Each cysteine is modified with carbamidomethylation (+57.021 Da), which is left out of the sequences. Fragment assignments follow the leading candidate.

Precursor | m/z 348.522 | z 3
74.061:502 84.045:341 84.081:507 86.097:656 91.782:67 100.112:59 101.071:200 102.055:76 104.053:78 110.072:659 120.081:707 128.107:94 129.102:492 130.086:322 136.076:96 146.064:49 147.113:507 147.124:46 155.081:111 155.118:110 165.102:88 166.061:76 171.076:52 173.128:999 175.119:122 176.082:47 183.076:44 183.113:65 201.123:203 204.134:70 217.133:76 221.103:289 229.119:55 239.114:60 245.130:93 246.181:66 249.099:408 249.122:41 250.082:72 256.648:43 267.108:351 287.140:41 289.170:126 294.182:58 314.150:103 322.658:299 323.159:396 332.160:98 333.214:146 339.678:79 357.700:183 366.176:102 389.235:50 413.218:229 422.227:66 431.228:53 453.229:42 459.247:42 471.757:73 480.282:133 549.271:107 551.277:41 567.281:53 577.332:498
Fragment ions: y1 2+ (74.061) | Imm-E-H2O (84.045) | Imm-K-NH3 (84.081) | Imm-E (102.055) | Imm-H (110.072) | Imm-F (120.081) | y1-H2O (129.102) | y1-NH3 (130.086) | y1 (147.113) | a2 (173.128) | b2-H2O (183.113) | b2 (201.123) | int(PF-CO) (217.133) | int(VE) (229.119) | int(EH-CO) (239.114) | int(PF) (245.130) | y2 (246.181) | int(EH-H2O) (249.099) | int(EH) (267.108) | y5 2+ (289.170) | int(PFS-H2O) (314.150) | int(PFS) (332.160) | y3 (333.214) | y6 2+ (357.700) | int(VEH) (366.176) | y7-H2O 2+ (413.218) | int(PFSV) (431.228) | y8 2+ (471.757) | y4 (480.282) | y5 (577.332)
Best candidate: TVEHPFSVK, secure, 99%
Mods: none
Monoisotopic mass: 1042.5447 Da
Explained intensity: 69%
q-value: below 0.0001
Source protein: Alpha-2-macroglobulin-P (A2m, Q6GQT1)
Protein's organism: Mus musculus
Observed mass: 1042.544 Da

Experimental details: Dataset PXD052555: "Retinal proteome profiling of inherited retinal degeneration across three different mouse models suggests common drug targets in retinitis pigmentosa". Source organism: Mus musculus. Sample conditions: material: retina; genotype: Pde6b rd10 homozygous; health: retinitis pigmentosa model; time: postnatal day 38; setting: dark rearing to postnatal day 28, then cyclic light rearing for 9 days; sex: male. The enzyme used for digestion was trypsin. Spectra were acquired by HCD fragmentation; the instrument was Q Exactive.